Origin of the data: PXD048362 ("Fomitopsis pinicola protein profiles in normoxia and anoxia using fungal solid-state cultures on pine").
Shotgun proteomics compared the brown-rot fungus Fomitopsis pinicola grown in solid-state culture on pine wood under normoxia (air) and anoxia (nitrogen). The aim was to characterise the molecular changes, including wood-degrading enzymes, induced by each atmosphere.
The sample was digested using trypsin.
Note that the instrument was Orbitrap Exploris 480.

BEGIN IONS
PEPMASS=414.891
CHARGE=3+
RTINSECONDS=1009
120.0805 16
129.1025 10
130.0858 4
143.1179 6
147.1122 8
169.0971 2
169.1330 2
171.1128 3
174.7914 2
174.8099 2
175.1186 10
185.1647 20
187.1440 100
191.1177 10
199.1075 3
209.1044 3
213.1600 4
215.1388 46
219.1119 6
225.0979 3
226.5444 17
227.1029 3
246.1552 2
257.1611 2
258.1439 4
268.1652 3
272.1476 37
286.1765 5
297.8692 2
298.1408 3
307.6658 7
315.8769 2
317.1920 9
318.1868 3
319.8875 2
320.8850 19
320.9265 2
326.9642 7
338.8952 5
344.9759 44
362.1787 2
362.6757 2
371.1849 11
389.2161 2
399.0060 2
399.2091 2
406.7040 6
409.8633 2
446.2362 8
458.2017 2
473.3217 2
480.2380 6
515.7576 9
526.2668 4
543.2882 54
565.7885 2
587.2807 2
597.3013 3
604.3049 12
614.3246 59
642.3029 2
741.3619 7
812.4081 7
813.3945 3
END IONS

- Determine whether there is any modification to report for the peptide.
  The answer is no.

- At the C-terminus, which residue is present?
  Lysine, K.

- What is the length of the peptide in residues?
  The peptide is 11 residues long.

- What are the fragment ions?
  147.1122 y1 +K, 389.2161 y3 +NQ, 604.3049 y5 +SQ, 741.3619 y6 +H, 371.1849 y6²⁺, 812.4081 y7 +A, 406.7040 y7²⁺, 480.2380 y8²⁺ +F, 515.7576 y9²⁺ +A, 213.1600 b2 +IV, 129.1025 y1-H2O, 130.0858 y1-NH3, 257.1611 y2-H2O, 258.1439 y2-NH3, 587.2807 y5-NH3, 362.1787 y6-H2O²⁺, 362.6757 y6-NH3²⁺, 185.1647 a2, 120.0805 immonium F

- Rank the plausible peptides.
  IVAFAHSQNQK 99%